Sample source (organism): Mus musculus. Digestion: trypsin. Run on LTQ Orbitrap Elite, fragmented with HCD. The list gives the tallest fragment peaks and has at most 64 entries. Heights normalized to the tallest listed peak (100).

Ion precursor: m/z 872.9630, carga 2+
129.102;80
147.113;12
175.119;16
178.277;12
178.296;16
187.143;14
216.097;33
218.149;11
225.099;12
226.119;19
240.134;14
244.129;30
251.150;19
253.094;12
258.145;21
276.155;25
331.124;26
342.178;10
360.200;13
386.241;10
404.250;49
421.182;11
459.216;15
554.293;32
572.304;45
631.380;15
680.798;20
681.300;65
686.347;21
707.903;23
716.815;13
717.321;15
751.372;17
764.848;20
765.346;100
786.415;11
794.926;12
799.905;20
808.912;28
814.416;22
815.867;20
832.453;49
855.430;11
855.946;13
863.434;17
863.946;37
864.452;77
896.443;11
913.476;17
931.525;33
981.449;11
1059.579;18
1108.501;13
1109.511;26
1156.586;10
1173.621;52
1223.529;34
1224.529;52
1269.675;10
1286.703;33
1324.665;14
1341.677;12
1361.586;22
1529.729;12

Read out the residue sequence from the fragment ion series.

The neutral mass calculated from the precursor m/z 872.9630 and charge 2+ is 1743.911 Da.

y ions, from the C-terminus, starting at water plus a proton (19.018):
y1 147.113: +128.095 = K
y2 276.155: +129.042 = E
y3 404.250: +128.095 = K
y5 631.380: +227.130 = a mass that would fit A + R, or L/I + N, or Q + V
y7 832.453: +201.073 = a mass that would fit N + S
y8 931.525: +99.072 = V
y9 1059.579: +128.054 = Q
y10 1173.621: +114.042 = N
y11 1286.703: +113.082 = L/I
What remains between the final y ion and the whole peptide (MH+)? 458.22 = a gap that this step does not resolve

b series, reading in from the N-terminus, initial value a proton (1.007):
b2 216.097: +215.090 = a mass that would fit N + T, or Q + S
b3 331.124: +115.027 = D
b4 459.216: +128.092 = K
b5 572.304: +113.088 = L/I
b6 686.347: +114.043 = N
b8 913.476: +227.129 = a mass that would fit A + R, or L/I + N, or Q + V
b(n) 1341.677: +428.201 = a gap that this step does not resolve
Remainder from the last b ion to MH+ minus water: 385.23 = a gap that this step does not resolve

Sequence with mass gaps: <215.090>DKLNQV<201.073><227.130>KEK. L stands for leucine or isoleucine, which have the same mass.

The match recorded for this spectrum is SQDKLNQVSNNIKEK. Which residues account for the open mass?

- SQ: calculated 215.091, observed 215.090
- SN: calculated 201.075, observed 201.073
- NI: calculated 227.127, observed 227.130
Total: 1743.912 Da calculated, 1743.911 Da from the precursor.

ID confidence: 0.99
Explained peaks:
  129.102 y1-H2O+
  864.452 parent-NH3++
  1173.621 y10+
  404.250 y3+
  832.453 y7+
  572.304 b5+
  1286.703 y11+
  216.097 b2+
  931.525 y8+
  554.293 b5-H2O+
  244.129 DK internal
  331.124 b3+
  276.155 y2+
  707.903 y12++
  258.145 y2-H2O+
  686.347 b6+
  799.905 b14++
  1059.579 y9+
  913.476 b8+
  631.380 y5+
  459.216 b4+
  1341.677 b12+
  147.113 y1+
  896.443 b8-NH3+
  1156.586 y10-NH3+
  386.241 y3-H2O+
  342.178 NQV internal
  1269.675 y11-NH3+
Probably co-isolated: ITPAHDQNDYEVGQR, charge 2, m/z 871.91; its peaks: y1+ 175.119, y3+ 360.200, y6+ 751.372, y9+ 1108.501, y10+ 1223.529